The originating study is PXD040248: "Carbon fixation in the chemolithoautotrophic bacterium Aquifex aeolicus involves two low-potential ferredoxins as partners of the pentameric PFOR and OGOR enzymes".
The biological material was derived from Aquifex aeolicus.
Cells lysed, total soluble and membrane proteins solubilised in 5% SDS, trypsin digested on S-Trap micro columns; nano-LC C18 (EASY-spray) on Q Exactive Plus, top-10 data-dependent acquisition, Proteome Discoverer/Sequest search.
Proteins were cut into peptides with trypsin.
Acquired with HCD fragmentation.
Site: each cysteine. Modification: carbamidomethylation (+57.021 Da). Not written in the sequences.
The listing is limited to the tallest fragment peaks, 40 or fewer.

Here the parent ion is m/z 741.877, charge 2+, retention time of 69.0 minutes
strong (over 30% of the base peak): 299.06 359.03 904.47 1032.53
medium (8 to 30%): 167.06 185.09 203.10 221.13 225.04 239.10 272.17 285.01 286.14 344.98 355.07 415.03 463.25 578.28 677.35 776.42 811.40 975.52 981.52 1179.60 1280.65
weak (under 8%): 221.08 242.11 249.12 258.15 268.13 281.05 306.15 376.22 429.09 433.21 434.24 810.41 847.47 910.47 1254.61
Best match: TTTFGAGAVVDSTQK
Reliability: 99%
Calculated monoisotopic mass: 1481.7362 Da | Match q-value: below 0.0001 | Measured neutral mass: 1481.739 Da | Order not fixed by the main ion series: G7-A8, T13-K15
Interpreted peaks: 185.09 = b2-H2O, 203.10 = b2, 221.13 = int TF-CO, 249.12 = int TF, 258.15 = y2-NH3, 286.14 = b3-H2O, 306.15 = int TFG, 376.22 = y3, 433.21 = b4-H2O, 463.25 = y4, 578.28 = y5, 677.35 = y6, 776.42 = y7, 904.47 = y9, 975.52 = y10, 1032.53 = y11, 1179.60 = y12, 1280.65 = y13